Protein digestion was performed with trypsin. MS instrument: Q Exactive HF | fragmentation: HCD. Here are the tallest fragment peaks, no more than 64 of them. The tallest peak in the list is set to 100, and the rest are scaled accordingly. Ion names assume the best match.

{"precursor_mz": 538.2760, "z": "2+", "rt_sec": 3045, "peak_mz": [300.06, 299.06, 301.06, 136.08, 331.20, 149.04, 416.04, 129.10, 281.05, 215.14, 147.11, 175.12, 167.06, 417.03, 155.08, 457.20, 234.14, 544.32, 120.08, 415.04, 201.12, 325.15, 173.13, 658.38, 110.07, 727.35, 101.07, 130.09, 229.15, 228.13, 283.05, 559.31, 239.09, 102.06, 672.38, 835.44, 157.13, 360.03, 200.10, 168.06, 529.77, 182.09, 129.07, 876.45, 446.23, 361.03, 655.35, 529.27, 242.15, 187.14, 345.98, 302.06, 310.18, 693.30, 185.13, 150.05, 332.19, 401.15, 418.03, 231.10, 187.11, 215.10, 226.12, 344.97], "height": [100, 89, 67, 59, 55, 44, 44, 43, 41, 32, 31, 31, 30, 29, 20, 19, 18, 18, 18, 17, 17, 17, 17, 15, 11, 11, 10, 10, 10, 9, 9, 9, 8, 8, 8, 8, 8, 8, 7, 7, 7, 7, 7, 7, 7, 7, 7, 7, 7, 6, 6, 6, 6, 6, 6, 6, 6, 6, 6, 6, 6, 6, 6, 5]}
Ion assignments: 147.11 [y1 +K] | 234.14 [y2 +S] | 331.20 [y3 +P] | 446.23 [y4 +D] | 559.31 [y5 +L] | 658.38 [y6 +V] | 876.45 [y8 +SM] | 200.10 [b2 +QA] | 129.10 [y1-H2O] | 130.09 [y1-NH3] | 182.09 [b2-H2O] | 401.15 [b4-NH3] | 727.35 [b7-H2O] | 101.07 [a1] | 529.27 [parent-H2O^2+] | 529.77 [parent-H2O^2+ isotope]
Best hit: QASMVLDPSK - 0.99
Monoisotopic mass: 1074.5379 Da; Share of listed intensity explained: 22%; Backbone bonds with an ion: 7 of 9; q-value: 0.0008; Neutral mass: 1074.537 Da